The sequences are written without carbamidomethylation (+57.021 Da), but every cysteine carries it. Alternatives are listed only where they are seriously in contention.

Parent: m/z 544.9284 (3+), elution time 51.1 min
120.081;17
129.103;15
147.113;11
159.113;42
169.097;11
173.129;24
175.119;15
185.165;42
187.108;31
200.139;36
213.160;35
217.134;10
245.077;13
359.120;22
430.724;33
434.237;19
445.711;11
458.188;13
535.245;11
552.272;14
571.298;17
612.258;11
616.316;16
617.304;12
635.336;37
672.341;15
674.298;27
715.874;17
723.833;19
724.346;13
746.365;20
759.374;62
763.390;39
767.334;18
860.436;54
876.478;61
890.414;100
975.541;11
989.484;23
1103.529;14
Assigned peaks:
- y1 +R, 175.119
- y4 +STA, 434.237
- y5 +H, 571.298
- y6 +T, 672.341
- y7 +S, 759.374
- y8 +M, 890.414
- y8(2+), 445.711
- y9 +V, 989.484
- y10 +N, 1103.529
- y10(2+), 552.272
- y12(2+) +DE, 674.298
- y13(2+) +V, 723.833
- b2 +VS, 187.108
- b2-H2O, 169.097
- a2, 159.113
- internal DE, 245.077
- internal DEN, 359.120
- internal VDEN, 458.188
Interpretation: VSVDENVMSTHSTAR
How sure: high, 99%
Mods: none
Backbone bonds with an ion: 10 of 14
Protein: FAT atypical cadherin 1 (Fat1, A0A1L1SQU7)
Measured neutral mass: 1631.763 Da
Residues the ladder does not order: V1-S2, D4-E5, S12-A14

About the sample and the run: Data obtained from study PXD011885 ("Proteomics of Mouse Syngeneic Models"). Sample: Mus musculus. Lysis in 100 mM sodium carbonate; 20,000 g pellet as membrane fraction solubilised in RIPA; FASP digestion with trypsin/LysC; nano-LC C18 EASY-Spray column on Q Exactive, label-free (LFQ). Sample conditions: strain: EMT6; tumor type: breast cancer; extract: membrane-enriched fraction. Enzyme used for proteolysis: trypsin. Peptides were fragmented with HCD and the spectra were recorded on Q Exactive.